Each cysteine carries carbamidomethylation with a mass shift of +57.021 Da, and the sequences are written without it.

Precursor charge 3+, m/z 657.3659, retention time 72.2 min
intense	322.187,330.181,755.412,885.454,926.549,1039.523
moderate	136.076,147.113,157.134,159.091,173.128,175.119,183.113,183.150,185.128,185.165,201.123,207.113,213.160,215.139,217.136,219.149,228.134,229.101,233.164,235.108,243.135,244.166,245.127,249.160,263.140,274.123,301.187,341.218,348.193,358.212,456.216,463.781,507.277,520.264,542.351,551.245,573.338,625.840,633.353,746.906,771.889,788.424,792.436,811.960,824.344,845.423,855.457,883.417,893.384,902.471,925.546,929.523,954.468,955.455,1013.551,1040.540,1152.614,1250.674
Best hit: ISFIPFLLHNTNPLTSR
Certainty: confident, 99%
Lower-ranked matches: none found
PTMs: none | Formula: C92H144N24O24 | Precursor mass error: -1.3 ppm | Backbone bonds with an ion: 10 of 16 | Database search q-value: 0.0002 | Source protein: SRCR domain-containing protein (PSYICH_LOCUS14755, A0A9P0GFS1) | Organism: Psylliodes chrysocephalus | Observed mass: 1969.076 Da
Marked peaks:
- 175.119: y(1)
- 573.338: y(5)
- 788.424: y(7)
- 902.471: y(8)
- 1039.523: y(9)
- 520.264: y(9)²⁺
- 1152.614: y(10)
- 633.353: y(11)²⁺
- 755.412: y(13)²⁺
- 811.960: y(14)²⁺
- 201.123: b(2)
- 348.193: b(3)
- 245.127: y(2)-NH3
- 885.454: y(8)-NH3
- 746.906: y(13)-NH3²⁺
- 183.113: b(2)-H2O
- 330.181: b(3)-H2O
- 173.128: a(2)
- 358.212: int(FIP)

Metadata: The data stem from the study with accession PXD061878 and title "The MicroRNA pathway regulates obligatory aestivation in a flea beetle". Source species: Psylliodes chrysocephalus. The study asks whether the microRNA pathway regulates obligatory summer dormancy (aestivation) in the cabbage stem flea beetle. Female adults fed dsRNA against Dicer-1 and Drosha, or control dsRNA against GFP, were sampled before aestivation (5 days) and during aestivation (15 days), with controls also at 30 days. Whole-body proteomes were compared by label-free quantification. Sample conditions: material: whole body, adult females (pool of 4). Enzyme used for proteolysis: trypsin. How were the spectra acquired? On Q Exactive, using HCD.